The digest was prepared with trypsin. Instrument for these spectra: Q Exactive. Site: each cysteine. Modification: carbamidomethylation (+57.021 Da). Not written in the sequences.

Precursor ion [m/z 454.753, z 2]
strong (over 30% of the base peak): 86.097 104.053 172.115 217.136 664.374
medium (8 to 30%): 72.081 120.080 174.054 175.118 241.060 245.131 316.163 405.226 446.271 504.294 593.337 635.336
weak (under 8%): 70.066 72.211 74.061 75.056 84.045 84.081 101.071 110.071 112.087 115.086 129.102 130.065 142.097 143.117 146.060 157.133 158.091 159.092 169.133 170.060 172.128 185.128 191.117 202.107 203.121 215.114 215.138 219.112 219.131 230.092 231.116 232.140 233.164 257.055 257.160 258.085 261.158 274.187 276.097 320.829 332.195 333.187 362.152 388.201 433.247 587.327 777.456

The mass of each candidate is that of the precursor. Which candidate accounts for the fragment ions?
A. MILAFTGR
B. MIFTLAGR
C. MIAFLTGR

C
How many b and y ions does each candidate match? 6 for A, 5 for B and 9 for C.

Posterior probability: 99%
Explained peaks:
217.136	a2+
664.374	y6+
104.053	imm. M
86.097	imm. L/I
175.118	y1+
245.131	b2+
593.337	y5+
446.271	y4+
120.080	imm. F
316.163	b3+
333.187	y3+
219.112	internal AF
158.091	y1-NH3+
191.117	internal AF-CO
777.456	y7+
232.140	y2+
332.195	internal IAF
215.114	y2-NH3+
112.087	imm. R-NH3
157.133	internal IA-CO
215.138	internal LT
233.164	internal FL-CO
185.128	internal IA
261.158	internal FL
74.061	imm. T